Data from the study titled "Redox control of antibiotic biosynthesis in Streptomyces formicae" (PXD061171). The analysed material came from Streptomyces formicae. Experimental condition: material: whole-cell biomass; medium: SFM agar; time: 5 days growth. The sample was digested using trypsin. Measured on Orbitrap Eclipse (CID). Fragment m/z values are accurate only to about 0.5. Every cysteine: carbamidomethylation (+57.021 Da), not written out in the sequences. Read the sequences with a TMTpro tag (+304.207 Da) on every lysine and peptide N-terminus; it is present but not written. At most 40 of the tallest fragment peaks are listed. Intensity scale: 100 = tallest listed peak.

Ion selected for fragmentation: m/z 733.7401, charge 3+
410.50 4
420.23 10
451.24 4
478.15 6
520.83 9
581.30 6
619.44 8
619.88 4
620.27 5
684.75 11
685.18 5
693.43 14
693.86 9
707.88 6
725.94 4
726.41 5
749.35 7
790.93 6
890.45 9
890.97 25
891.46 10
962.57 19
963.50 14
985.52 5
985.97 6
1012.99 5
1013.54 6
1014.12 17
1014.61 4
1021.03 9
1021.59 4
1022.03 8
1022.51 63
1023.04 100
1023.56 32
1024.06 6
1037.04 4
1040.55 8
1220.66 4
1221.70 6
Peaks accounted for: 420.23 b1, 619.44 y11²⁺, 726.41 y14²⁺, 749.35 b4, 790.93 y15²⁺, 890.97 y17²⁺, 891.46 b6, 962.57 b7, 963.50 b7+i, 1013.54 b17²⁺, 1220.66 y11-NH3
Peptide: DAEEAAAPGELLAIVNRR
Chance of being right: 90%
Alternative assignments: none
Formula: C88[13C]7H160N26[15N]2O31; Precursor mass error: +0.2 ppm; Backbone bonds with an ion: 6 of 17; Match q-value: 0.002; Species: Streptomyces formicae; Order taken from the database: A2-E3, P8-R17